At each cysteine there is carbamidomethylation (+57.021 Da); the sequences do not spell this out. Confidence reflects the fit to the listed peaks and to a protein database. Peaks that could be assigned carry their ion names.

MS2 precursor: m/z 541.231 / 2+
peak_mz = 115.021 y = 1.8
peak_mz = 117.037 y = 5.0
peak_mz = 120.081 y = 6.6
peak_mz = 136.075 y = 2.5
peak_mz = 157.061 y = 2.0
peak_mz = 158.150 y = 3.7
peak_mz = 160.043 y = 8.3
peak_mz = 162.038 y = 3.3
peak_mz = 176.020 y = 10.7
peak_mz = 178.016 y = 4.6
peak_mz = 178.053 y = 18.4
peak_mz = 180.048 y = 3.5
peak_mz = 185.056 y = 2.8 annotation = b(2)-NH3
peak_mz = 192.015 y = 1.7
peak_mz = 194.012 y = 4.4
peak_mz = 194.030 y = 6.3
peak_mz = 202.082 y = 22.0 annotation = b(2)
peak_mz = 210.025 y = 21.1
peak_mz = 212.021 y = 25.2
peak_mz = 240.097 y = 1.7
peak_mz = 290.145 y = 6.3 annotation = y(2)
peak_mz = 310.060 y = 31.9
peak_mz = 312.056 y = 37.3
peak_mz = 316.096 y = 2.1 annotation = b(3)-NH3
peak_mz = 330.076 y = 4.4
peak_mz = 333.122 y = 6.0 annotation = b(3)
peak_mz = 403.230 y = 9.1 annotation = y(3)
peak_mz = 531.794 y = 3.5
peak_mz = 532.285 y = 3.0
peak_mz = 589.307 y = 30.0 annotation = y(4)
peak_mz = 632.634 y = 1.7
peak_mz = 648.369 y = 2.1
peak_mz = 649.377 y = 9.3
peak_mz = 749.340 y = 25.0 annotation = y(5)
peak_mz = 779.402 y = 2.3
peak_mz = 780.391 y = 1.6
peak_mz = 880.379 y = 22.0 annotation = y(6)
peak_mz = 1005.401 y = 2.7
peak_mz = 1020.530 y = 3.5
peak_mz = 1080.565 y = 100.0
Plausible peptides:
1. SNMCWLRD: firm
PTMs: only the fixed ones; Chemical formula: C44H68N14O14S2; Monoisotopic mass: 1080.4481 Da; Share of listed intensity explained: 27%; Bond coverage: 5 of 7; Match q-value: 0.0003; Source protein: Mitochondrial-processing peptidase subunit beta (PMPCB, O75439); Location: 482-489; Order not shown by the fragments: S1-N2, R7-D8

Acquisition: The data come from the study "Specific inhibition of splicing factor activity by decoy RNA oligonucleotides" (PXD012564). Origin (species): Homo sapiens. Experimental condition: strain: HEK293; material: nuclear extract; extract: biotinylated RNA oligonucleotide pull-down. Proteins were proteolysed with trypsin. What were the spectra measured on? Q Exactive. Fragments with a clear isotope pattern were recalculated as singly charged ions.